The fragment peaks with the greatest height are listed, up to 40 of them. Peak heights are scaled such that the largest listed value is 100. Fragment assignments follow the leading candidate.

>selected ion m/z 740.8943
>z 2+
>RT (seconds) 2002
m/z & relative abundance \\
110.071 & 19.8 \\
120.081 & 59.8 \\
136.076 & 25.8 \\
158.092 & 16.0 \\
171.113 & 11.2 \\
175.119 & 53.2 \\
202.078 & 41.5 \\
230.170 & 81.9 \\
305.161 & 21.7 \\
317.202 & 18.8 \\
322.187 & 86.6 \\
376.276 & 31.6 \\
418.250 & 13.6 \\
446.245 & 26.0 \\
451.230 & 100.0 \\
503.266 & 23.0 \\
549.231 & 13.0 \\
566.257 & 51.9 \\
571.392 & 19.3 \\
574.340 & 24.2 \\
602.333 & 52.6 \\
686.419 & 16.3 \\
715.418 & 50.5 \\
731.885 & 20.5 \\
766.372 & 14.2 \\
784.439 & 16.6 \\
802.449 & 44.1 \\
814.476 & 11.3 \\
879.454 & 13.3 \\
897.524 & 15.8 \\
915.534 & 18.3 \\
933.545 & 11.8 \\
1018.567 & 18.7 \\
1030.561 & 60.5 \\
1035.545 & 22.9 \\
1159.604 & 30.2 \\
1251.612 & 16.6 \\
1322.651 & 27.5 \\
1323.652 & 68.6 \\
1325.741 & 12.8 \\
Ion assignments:
175.119  y1
322.187  y2
451.230  y3
566.257  y4
766.372  y6
879.454  y7
1035.545  y9
317.202  b1
446.245  b2
503.266  b3
602.333  b4
715.418  b5
802.449  b6
915.534  b7
1030.561  b8
1159.604  b9
158.092  y1-NH3
305.161  y2-NH3
549.231  y4-NH3
784.439  b6-H2O
897.524  b7-H2O
418.250  a2
574.340  a4
731.885  p-H2O^2+
120.081  imm. F
230.170  whole tag
Best hit: (tmt)-SEGVISLN(deam)EFR
Estimated confidence: very strong, 99%
Mods: a TMT 6/10/11-plex tag on the N-terminus and deamidation on N8
Calculated mass: 1479.7772 Da
Precursor error: -2.1 ppm
Explained intensity: 74%

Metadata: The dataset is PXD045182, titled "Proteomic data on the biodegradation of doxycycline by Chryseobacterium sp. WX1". The sample was obtained from Chryseobacterium sp. P567. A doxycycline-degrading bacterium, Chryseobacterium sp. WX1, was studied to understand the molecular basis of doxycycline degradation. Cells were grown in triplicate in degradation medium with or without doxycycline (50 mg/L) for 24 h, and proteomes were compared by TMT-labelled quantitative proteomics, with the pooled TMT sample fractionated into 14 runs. The sample: strain: WX1; material: cells; time: 24 h; medium: doxycycline degradation medium. The digest was prepared with trypsin. Data were collected with HCD fragmentation on Orbitrap Exploris 480.